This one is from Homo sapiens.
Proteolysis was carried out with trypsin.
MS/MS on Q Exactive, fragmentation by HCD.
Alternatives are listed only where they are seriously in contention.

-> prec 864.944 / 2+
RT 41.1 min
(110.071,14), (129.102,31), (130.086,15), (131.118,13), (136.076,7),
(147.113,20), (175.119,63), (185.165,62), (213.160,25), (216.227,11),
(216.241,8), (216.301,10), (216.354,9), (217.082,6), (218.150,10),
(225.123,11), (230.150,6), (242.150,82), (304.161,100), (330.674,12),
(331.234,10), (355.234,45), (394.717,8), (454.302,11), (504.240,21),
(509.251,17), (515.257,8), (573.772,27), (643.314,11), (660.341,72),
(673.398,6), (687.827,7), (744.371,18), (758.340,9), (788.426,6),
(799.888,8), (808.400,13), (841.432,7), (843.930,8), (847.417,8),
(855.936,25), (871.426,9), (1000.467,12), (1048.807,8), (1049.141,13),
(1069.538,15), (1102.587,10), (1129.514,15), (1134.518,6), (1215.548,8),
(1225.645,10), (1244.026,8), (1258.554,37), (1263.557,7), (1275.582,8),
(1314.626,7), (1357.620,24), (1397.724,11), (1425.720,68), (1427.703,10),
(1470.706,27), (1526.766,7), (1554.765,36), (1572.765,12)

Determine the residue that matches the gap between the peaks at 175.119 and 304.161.
With a residue mass of 129.043, glutamate (E) matches the gap of 129.042.

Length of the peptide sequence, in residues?
Residue count: 14.

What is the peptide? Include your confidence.
  IQLVEEELDRAQ(+0.98)ER (confidence 0.99)

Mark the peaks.
y1 (175.119), y2 (304.161), y4 (504.240), y5 (660.341), y8^2+ (509.251), y9^2+ (573.772), y10 (1275.582), y11^2+ (687.827), y12^2+ (744.371), y13^2+ (808.400), b2 (242.150), b3 (355.234), b4 (454.302), b7 (841.432), b9 (1069.538), b10 (1225.645), b12 (1425.720), b13 (1554.765), y5-17 (643.314), y6-17 (758.340), y7-17 (871.426), y8-17 (1000.467), y9-17 (1129.514), y10-17 (1258.554), y11-17 (1357.620), y12-17 (1470.706), y13-17^2+ (799.888), b2-17 (225.123), a12 (1397.724), a13 (1526.766), parent-18^2+ (855.936), internal LV-28 (185.165), internal LV (213.160)

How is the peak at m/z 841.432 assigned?
m/z 841.432 corresponds to b7, i.e. the first 7 residues (IQLVEEE), charge 1+.

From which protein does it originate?
Tropomyosin beta chain (TPM2, P07951), residues 92 to 105; it is shared, with other genes numbering 3.